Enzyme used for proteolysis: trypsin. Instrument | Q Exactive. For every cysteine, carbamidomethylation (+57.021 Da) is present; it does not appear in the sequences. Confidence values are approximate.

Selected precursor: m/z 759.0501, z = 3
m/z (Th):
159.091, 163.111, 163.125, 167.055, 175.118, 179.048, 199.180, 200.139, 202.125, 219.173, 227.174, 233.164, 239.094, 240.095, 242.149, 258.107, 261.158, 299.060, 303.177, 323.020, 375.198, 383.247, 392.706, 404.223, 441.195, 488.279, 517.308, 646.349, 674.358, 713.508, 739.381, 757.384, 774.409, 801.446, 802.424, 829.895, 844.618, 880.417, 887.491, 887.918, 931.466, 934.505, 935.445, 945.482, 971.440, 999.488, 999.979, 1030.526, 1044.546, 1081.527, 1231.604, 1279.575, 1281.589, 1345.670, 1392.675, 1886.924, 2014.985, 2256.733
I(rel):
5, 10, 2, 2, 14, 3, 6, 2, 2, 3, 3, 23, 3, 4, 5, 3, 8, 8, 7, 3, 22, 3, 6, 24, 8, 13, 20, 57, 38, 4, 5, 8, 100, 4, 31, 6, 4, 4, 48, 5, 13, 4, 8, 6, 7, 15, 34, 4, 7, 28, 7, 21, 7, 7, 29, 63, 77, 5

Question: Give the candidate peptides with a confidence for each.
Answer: LFQLN(+0.98)REVDDLEQWIAER
How sure: probable
Lower-ranked matches: LFQ(+0.98)LNREVDDLEQWIAER - unlikely

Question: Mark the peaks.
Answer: 159.091: immonium W, 175.118: y1, 233.164: a2, 240.095: internal-EQ-H2O, 242.149: internal-QL, 258.107: internal-EQ, 261.158: b2, 375.198: y3, 392.706: y6-H2O 2+, 488.279: y4, 674.358: y5, 802.424: y6, 829.895: y13 2+, 931.466: y7, 935.445: y15-NH3 2+, 999.488: y16-NH3 2+, 1044.546: y8, 1081.527: y17 2+, 1231.604: b10, 1886.924: y15, 2014.985: y16

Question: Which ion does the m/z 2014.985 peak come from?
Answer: m/z 2014.985: y16, the last 16 residues (QLNREVDDLEQWIAER), charge 1+.

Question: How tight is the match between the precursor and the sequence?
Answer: With a calculated m/z of 759.0500, the error comes to +0.2 ppm.

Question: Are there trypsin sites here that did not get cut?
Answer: n = 1; after R6.